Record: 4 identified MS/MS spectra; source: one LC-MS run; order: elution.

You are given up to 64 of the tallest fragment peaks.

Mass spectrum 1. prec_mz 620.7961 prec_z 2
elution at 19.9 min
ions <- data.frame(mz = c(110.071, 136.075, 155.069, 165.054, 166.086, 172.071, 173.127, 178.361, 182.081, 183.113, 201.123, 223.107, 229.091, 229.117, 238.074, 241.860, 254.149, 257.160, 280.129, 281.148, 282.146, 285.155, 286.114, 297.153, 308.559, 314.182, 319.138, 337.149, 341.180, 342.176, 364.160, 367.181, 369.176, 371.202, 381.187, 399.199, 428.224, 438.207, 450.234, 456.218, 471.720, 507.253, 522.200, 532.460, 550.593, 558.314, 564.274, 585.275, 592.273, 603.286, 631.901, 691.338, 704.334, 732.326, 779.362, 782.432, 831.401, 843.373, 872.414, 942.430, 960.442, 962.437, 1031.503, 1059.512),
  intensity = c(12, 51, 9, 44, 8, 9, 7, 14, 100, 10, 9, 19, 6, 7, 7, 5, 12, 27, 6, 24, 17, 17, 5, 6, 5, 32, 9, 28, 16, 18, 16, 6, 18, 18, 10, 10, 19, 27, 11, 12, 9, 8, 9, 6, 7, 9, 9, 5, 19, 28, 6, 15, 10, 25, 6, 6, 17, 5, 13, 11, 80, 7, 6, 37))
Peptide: GGGLGGGYGGGLGGGF isolated at M+1 (probable)
Intensity explained: 42% | Protein match: Keratin, type I cytoskeletal 13 (KRT13, P13646)
Identified fragments:
166.086: y1
223.107: y2
280.129: y3
337.149: y4
450.234: y5
507.253: y6
564.274: y7
172.071: b3
285.155: b4
342.176: b5
399.199: b6
456.218: b7
960.442: b13
319.138: y4-H2O
381.187: b6-H2O
438.207: b7-H2O
942.430: b13-H2O
257.160: a4
314.182: a5
371.202: a6
428.224: a7
136.075: imm. Y

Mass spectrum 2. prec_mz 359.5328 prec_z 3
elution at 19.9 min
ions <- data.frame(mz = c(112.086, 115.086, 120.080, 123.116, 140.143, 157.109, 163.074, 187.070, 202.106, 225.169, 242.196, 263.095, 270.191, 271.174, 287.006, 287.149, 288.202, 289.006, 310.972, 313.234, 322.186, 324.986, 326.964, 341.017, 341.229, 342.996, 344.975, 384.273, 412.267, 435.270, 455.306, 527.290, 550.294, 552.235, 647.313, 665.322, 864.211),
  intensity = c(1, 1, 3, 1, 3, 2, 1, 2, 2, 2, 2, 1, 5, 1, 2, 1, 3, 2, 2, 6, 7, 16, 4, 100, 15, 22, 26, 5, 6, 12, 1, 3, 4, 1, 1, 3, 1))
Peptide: RLAADDFRL (confident)
Precursor mass error: -0.8 ppm | Intensity explained: 26%
Identified fragments:
288.202: y2
435.270: y3
550.294: y4
665.322: y5
270.191: b2
341.229: b3
412.267: b4
527.290: b5
271.174: y2-NH3
647.313: y5-H2O
242.196: a2
313.234: a3
384.273: a4
112.086: imm. R-NH3
120.080: imm. F

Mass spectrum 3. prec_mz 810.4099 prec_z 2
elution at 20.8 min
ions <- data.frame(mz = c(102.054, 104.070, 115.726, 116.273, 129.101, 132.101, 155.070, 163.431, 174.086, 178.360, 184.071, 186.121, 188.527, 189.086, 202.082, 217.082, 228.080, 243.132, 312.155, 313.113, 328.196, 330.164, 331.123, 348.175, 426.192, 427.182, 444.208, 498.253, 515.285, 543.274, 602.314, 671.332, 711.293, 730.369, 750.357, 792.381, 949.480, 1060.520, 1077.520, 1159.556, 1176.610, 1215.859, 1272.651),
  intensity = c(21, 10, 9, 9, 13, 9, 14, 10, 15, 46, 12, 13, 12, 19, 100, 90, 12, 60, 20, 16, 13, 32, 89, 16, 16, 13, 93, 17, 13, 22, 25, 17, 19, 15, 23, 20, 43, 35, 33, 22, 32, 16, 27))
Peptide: NSELVQSGKSEISEL (confident)
Precursor mass error: +0.2 ppm | Intensity explained: 70%
Identified fragments:
132.101: y1
348.175: y3
949.480: y9
1176.610: y11
202.082: b2
331.123: b3
444.208: b4
543.274: b5
671.332: b6
1159.556: b11
1272.651: b12
243.132: y2-H2O
330.164: y3-H2O
1060.520: y10-NH3
184.071: b2-H2O
313.113: b3-H2O
426.192: b4-H2O
427.182: b4-NH3
174.086: a2
186.121: int GK
189.086: int SE-CO
217.082: int SE
102.054: imm. E

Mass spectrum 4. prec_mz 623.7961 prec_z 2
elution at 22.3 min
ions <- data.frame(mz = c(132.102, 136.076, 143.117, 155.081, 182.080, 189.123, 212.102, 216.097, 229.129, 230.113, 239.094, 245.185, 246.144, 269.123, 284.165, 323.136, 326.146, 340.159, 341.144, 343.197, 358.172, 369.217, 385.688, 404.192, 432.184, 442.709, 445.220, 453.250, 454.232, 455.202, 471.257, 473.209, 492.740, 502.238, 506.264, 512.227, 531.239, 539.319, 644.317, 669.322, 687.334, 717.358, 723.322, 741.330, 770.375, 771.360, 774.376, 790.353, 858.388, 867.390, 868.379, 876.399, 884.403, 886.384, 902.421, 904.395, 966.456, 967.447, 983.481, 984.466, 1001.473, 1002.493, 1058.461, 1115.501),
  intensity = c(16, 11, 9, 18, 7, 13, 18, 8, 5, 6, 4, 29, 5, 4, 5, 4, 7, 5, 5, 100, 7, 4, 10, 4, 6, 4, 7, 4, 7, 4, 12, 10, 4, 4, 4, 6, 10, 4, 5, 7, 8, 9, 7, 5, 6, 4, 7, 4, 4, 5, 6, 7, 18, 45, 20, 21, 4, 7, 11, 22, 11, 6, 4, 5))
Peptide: GGPGGFGPGGYPGGI (confident)
Precursor mass error: -0.2 ppm | Intensity explained: 52% | Protein match: Keratin, type II cytoskeletal 2 epidermal (KRT2, P35908)
Identified fragments:
132.102: y1
189.123: y2
246.144: y3
343.197: y4
506.264: y5
717.358: y8
774.376: y9
212.102: b3
269.123: b4
326.146: b5
473.209: b6
741.330: b10
904.395: b11
1058.461: b13
1115.501: b14
455.202: b6-H2O
512.227: b7-H2O
723.322: b10-H2O
886.384: b11-H2O
445.220: a6
876.399: a11
155.081: int GP
136.076: imm. Y

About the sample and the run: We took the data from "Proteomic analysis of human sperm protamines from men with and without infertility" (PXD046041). The sample under study is from Homo sapiens. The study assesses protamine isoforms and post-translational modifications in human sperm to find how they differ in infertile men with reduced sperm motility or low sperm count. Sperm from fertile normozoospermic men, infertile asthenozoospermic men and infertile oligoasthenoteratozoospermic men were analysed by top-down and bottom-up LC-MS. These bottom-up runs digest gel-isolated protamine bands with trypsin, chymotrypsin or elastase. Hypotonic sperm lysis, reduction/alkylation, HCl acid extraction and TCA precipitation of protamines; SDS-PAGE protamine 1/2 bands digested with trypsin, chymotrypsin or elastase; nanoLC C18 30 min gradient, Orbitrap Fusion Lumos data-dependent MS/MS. Digestion: chymotrypsin. Mass spectrometer: Orbitrap Fusion Lumos.